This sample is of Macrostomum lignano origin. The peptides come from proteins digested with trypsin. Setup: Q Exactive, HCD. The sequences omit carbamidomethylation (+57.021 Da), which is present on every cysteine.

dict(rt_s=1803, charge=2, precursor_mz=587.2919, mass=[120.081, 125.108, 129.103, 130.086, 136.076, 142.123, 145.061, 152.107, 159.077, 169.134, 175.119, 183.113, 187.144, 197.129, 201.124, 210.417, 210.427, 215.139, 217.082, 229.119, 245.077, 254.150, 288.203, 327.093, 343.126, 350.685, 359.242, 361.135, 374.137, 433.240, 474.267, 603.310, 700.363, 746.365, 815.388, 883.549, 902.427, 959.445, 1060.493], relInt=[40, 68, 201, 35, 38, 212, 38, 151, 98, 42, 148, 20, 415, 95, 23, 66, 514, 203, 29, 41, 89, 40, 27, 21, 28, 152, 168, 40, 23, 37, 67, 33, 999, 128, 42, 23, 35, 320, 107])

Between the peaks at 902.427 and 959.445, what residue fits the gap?
For a gap of 57.018, the match is glycine (G), with residue mass 57.021.

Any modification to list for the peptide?
No, there is none to report.

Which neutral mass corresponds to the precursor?
1172.569 Da [(m/z − 1.00728) × 2].

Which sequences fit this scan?
LTGSDPEDALR
Confidence: 0.99
Could also be: none in contention

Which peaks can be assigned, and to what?
145.06 int. GS
159.08 int. TG
175.12 y1
187.14 a2
197.13 b2-H2O
215.14 b2
217.08 int. ED-CO
245.08 int. ED
254.15 b3-H2O
288.20 y2
350.69 y6(2+)
359.24 y3
361.14 int. TGSD
474.27 y4
603.31 y5
700.36 y6
815.39 y7
902.43 y8
959.45 y9
1060.49 y10

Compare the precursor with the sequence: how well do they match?
theoretical_mz=587.2909; error=+1.6 ppm.

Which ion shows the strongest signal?
m/z 700.363: y6, the last 6 residues (PEDALR), charge 1+.

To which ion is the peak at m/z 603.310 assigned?
The peak at m/z 603.310 is y5: the last 5 residues (EDALR), charge 1+.